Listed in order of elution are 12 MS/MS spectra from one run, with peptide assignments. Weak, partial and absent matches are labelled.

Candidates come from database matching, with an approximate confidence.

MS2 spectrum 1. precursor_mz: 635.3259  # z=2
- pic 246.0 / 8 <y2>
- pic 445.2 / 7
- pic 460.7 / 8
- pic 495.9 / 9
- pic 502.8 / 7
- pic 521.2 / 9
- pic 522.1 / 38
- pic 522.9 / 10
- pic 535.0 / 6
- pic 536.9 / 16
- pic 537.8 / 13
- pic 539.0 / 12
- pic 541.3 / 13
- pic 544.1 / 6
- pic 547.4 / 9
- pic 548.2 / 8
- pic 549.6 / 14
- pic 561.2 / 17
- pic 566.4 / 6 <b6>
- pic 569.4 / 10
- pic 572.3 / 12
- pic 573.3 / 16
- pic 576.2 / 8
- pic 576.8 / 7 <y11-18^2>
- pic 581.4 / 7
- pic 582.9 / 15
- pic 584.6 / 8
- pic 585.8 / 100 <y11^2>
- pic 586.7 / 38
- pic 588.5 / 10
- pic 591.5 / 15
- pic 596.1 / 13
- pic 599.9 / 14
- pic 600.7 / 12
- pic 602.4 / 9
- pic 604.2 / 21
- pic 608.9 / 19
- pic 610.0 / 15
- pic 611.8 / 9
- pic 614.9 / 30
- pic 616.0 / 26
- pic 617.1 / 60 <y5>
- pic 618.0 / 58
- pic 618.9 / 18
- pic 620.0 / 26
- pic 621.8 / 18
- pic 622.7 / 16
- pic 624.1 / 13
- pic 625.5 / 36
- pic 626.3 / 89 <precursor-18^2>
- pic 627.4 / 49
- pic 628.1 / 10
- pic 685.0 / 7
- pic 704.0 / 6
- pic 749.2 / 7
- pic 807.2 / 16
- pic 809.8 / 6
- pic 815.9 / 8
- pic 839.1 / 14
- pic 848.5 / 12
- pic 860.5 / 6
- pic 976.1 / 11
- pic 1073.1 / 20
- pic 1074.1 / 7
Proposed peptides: {"VPPNSASLEEAR": 0.35, "other": 0.65}

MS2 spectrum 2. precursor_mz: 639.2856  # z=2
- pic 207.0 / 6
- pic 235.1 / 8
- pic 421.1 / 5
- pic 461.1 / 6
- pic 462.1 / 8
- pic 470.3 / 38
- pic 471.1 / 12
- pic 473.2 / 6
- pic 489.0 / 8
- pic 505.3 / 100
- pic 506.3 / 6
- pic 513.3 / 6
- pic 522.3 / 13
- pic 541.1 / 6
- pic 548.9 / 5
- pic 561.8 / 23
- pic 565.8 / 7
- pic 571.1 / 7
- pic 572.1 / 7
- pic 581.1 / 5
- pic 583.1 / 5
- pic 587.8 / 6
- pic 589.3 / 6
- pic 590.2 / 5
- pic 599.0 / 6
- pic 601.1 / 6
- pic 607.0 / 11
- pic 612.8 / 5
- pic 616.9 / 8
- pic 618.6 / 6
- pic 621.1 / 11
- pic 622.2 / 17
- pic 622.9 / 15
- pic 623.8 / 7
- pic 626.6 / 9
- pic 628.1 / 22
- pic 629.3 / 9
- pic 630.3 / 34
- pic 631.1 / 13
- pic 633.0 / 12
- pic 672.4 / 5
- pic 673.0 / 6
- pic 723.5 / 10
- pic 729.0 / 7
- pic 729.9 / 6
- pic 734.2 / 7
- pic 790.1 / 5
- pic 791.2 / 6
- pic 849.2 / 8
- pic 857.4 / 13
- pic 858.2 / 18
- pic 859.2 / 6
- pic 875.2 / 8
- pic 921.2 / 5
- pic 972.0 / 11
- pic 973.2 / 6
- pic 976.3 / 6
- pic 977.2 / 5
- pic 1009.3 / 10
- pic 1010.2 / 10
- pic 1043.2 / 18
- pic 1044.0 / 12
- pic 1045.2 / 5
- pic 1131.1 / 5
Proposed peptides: no confident match

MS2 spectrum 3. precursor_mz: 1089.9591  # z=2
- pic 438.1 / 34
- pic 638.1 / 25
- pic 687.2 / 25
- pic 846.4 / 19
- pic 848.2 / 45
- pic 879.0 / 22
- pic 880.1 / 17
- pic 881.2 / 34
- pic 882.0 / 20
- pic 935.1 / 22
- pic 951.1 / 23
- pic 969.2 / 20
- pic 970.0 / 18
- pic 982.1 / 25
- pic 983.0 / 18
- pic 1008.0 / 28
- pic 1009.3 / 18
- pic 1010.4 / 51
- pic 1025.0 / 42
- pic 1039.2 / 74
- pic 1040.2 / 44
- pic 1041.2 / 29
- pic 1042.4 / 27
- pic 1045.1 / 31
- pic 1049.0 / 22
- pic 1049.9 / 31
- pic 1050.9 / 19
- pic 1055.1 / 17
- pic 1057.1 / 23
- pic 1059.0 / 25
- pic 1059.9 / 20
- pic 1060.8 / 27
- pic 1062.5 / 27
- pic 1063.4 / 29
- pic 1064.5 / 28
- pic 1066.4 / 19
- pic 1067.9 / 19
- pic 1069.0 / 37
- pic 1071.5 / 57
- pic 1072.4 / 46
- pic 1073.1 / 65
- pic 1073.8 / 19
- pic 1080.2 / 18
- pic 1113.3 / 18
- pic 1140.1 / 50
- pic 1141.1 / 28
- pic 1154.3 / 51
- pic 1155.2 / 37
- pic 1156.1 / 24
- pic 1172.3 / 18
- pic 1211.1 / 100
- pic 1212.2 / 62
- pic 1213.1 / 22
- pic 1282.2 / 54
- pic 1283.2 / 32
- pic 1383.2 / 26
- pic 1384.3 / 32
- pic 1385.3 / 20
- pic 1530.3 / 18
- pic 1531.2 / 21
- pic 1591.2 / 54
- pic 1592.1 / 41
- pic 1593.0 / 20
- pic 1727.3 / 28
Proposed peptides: unknown

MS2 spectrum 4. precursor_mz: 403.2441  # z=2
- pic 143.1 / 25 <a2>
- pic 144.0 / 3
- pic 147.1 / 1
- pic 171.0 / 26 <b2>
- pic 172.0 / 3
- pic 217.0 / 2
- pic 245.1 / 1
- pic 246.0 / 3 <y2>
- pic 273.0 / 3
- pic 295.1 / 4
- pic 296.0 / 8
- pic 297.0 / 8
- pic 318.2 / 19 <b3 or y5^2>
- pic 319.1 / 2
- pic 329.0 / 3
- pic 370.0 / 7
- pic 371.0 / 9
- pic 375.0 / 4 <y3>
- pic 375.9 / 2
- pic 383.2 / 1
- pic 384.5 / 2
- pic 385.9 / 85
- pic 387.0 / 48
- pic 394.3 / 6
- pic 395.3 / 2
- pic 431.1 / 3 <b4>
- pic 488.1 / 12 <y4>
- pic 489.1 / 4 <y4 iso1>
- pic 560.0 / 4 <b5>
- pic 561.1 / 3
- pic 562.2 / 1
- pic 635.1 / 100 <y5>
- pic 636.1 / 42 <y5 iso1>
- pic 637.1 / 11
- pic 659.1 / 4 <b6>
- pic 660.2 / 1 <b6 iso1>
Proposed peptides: {"GIFLEVK": 0.70, "GLFIIDK": 0.05, "other": 0.25}

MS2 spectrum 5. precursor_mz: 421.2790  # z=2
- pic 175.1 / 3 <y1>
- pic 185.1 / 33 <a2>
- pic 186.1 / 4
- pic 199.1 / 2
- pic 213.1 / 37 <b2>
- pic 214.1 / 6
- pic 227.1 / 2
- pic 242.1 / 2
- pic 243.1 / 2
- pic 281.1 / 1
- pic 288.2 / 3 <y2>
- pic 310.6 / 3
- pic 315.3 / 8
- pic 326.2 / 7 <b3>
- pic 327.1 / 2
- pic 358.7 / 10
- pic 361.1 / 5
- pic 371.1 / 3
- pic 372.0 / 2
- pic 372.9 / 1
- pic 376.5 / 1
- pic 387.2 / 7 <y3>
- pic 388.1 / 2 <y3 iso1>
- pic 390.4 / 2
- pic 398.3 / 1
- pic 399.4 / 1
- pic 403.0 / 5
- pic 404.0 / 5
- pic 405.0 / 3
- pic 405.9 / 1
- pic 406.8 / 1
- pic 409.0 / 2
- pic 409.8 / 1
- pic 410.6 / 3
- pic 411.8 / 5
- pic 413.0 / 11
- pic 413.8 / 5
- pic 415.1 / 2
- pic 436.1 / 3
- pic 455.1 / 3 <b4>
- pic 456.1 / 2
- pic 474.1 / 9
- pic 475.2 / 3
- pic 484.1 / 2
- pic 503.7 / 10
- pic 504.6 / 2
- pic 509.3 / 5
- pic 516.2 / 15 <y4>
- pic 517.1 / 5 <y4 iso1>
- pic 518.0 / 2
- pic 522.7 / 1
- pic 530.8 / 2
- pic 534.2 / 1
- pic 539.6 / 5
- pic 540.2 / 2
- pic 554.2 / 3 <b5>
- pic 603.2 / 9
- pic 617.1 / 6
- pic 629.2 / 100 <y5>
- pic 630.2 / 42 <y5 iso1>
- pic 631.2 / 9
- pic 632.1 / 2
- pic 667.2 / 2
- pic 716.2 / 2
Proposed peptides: {"VILEVLR": 0.30, "VIIEVIR": 0.30, "LVIEVLR": 0.15, "other": 0.25}

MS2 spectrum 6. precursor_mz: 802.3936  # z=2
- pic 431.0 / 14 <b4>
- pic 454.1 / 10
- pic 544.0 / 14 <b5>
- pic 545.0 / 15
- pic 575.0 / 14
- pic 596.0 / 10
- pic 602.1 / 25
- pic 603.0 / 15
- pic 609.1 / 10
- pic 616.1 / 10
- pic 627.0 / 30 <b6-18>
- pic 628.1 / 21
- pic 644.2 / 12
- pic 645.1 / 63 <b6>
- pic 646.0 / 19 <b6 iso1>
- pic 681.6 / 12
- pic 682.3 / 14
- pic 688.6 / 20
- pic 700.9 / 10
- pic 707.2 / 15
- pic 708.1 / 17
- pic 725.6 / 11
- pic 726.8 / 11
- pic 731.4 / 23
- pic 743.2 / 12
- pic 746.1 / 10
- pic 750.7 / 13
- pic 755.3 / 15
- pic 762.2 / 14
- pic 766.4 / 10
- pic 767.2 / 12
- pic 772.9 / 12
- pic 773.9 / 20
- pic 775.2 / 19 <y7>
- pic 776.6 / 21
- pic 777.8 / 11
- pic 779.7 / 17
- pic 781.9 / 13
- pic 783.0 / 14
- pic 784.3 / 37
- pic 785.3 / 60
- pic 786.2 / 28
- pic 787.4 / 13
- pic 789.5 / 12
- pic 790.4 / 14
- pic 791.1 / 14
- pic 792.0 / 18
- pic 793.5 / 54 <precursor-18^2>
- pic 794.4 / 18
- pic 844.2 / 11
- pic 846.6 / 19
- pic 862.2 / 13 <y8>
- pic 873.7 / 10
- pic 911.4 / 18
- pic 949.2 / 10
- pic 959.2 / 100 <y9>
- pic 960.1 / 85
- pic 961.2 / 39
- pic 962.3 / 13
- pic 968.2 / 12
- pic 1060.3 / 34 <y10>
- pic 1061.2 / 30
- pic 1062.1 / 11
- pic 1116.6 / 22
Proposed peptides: {"SDLDLTPSSDGEVIR": 0.70, "other": 0.30}

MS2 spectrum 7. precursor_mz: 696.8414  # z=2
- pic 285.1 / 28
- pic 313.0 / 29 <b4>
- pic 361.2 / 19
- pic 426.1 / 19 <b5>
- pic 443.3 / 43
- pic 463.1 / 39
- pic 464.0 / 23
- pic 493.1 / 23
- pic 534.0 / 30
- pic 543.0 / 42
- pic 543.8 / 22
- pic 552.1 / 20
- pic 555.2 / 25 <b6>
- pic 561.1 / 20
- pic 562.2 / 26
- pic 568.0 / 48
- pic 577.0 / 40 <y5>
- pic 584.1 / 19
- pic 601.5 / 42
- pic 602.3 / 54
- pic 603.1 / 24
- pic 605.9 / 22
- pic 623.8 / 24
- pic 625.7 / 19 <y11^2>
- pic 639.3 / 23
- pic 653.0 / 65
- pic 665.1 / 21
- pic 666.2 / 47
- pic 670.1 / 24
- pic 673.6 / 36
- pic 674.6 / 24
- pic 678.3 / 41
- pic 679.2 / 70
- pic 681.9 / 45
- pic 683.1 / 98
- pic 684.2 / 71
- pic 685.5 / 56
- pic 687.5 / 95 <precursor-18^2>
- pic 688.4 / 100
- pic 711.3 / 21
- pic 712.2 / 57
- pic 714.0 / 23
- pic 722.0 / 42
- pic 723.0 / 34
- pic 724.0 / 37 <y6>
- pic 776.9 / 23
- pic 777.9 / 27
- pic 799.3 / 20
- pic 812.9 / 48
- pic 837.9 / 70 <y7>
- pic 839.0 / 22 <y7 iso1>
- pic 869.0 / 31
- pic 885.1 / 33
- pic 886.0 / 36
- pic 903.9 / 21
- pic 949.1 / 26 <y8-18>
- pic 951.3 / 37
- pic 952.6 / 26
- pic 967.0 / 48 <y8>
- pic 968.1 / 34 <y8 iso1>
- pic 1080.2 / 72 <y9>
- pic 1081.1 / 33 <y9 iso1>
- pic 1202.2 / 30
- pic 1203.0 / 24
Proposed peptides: {"AAGILENFSEGER": 0.95}
Calculated monoisotopic mass: 1391.6681 Da
Mass error: +0.1 ppm

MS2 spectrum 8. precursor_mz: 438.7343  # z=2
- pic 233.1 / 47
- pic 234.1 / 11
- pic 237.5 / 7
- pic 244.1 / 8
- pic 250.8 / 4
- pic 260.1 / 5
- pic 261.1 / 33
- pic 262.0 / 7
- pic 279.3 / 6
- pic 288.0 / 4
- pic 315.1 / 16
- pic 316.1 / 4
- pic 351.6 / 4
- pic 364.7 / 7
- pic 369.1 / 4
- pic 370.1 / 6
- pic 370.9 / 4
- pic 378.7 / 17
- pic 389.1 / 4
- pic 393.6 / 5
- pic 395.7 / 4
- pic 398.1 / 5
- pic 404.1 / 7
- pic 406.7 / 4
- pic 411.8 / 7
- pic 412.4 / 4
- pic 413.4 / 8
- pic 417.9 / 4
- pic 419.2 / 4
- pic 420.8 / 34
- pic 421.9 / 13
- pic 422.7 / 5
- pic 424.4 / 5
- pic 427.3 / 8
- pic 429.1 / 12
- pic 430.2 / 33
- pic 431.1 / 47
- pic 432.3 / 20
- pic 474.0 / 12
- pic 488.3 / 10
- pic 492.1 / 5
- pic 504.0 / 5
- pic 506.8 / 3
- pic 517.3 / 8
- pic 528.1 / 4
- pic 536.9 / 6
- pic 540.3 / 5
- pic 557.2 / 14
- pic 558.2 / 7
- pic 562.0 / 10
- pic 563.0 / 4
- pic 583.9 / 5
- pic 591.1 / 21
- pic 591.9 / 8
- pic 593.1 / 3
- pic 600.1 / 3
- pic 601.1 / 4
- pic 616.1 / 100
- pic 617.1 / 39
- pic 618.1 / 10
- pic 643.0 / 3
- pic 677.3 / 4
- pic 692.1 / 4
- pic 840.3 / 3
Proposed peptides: no peptide assigned

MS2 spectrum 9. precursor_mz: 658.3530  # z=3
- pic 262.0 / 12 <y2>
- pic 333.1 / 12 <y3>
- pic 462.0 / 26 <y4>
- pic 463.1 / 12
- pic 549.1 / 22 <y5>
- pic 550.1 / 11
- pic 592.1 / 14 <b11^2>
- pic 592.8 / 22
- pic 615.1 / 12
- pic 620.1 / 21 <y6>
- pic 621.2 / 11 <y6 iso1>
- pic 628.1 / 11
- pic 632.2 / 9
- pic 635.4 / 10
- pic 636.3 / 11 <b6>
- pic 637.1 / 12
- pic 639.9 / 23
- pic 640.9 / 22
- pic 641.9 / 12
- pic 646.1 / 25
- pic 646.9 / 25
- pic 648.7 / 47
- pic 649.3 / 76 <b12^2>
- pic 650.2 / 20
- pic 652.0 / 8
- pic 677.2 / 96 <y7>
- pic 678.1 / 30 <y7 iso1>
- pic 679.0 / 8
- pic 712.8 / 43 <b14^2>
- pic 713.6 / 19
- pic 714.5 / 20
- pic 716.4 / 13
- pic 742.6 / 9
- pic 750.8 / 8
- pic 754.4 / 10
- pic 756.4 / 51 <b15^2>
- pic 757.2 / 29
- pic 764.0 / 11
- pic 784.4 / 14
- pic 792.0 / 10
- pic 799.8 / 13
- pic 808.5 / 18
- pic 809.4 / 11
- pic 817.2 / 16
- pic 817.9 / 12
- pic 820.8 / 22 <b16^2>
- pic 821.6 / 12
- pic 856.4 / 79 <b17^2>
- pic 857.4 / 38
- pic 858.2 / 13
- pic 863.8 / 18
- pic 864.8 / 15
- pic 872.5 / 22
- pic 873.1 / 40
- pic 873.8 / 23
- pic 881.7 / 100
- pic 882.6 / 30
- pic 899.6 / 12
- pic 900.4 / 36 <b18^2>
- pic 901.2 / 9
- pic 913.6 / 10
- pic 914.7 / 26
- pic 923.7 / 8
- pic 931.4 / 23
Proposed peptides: {"RVPVSPTLGEFLGASEASR": 0.90}
Calculated monoisotopic mass: 1972.0378 Da
Mass error: -0.3 ppm

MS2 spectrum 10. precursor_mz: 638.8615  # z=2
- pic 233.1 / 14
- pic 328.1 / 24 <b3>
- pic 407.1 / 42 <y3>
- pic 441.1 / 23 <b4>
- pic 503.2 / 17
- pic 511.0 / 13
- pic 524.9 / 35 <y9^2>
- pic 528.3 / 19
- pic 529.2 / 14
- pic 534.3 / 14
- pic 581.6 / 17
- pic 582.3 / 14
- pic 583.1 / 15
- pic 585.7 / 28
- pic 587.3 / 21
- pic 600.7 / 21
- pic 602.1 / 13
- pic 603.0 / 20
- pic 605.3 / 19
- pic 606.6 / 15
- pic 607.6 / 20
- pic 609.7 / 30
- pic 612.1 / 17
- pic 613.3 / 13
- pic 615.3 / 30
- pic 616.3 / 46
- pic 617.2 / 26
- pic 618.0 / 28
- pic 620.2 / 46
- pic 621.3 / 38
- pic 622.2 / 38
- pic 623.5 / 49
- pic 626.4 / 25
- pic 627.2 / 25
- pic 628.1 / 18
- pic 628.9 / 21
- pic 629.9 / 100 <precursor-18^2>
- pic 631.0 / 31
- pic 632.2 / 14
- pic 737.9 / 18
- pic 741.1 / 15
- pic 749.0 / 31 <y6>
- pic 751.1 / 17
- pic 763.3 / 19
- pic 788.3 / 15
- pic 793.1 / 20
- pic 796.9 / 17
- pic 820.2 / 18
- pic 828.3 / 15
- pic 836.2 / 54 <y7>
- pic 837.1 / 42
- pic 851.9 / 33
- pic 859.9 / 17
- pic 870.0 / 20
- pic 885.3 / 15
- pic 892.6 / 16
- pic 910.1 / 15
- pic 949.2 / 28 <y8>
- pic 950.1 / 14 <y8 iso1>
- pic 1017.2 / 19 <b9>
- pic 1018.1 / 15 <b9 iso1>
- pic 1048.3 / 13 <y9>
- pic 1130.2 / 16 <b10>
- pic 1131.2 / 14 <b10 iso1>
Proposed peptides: {"LDVLSNEVFIK": 0.85, "other": 0.15}
Calculated monoisotopic mass: 1275.7075 Da
Mass error: +0.8 ppm

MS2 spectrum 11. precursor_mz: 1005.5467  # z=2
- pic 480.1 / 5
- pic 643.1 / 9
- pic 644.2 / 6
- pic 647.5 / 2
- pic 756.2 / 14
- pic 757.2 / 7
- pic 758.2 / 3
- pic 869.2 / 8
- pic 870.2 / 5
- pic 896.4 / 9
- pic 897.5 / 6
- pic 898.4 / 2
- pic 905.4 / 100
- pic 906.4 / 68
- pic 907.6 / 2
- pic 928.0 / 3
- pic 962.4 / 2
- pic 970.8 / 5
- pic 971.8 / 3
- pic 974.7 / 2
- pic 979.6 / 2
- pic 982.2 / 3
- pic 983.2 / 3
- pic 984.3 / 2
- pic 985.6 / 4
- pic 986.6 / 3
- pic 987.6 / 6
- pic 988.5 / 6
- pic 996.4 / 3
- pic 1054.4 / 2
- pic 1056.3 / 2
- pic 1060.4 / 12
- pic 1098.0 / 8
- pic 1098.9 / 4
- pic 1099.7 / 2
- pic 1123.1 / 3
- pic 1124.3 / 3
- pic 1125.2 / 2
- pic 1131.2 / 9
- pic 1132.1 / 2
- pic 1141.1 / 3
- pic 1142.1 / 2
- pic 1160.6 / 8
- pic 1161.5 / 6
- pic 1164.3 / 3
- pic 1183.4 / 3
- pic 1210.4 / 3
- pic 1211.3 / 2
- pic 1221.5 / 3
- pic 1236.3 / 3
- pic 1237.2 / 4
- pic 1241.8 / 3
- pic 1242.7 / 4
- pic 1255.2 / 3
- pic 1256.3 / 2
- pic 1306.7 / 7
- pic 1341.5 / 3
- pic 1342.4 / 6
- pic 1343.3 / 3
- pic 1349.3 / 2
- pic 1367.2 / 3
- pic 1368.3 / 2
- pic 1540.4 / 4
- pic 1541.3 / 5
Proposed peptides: unassigned

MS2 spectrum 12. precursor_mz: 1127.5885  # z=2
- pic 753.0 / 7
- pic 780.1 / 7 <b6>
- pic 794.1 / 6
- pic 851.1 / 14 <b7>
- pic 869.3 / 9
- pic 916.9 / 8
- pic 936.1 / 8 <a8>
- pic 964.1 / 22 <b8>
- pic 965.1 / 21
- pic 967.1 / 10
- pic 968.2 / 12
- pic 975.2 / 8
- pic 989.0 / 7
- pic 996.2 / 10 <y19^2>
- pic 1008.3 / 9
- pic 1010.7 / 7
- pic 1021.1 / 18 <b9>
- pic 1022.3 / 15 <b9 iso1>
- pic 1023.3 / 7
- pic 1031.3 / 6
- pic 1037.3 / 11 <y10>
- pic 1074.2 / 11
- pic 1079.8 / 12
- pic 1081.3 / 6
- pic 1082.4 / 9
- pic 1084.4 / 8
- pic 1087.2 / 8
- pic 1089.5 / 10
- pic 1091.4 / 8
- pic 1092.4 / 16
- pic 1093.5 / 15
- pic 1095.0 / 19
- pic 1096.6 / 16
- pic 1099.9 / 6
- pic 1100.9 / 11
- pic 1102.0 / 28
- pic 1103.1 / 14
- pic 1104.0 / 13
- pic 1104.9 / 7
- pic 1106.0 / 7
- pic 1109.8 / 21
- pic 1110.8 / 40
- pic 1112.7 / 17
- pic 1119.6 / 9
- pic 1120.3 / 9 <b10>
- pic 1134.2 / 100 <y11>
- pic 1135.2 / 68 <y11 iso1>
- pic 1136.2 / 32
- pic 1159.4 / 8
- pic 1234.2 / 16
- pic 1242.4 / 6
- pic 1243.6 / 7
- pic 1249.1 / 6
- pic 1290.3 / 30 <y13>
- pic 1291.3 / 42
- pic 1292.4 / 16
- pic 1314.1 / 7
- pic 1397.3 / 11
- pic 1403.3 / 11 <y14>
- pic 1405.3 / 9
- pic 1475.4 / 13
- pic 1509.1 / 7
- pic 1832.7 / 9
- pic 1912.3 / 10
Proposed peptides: {"VYC(cam)PLFAIGVPGYFNGGVPVK": 0.35, "other": 0.65}

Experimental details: Digest: trypsin. How were the ions fragmented? By CID. Fragment m/z values are accurate only to about 0.5.